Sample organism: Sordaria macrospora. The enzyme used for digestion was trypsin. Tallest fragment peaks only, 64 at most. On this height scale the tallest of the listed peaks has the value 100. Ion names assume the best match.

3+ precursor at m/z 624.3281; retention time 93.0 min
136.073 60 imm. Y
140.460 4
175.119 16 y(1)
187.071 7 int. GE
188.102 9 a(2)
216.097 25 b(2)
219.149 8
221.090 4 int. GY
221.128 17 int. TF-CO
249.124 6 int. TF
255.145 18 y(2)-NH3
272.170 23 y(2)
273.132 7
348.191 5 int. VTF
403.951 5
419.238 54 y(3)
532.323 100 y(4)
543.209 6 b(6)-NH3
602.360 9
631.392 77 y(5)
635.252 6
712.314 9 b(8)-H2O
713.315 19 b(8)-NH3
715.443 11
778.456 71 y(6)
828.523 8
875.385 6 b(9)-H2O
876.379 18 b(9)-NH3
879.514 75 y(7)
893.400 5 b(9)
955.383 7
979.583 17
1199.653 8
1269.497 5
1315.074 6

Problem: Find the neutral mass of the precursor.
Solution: M = (m/z − 1.00728) × 3 = 1869.962 Da.

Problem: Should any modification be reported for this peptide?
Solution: None to report.

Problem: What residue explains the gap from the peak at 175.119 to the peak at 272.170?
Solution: The spacing of 97.051 matches proline (P), whose residue mass is 97.053.

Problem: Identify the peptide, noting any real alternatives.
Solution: NTGTGEIGYVTFVLFPR
Match confidence: 0.99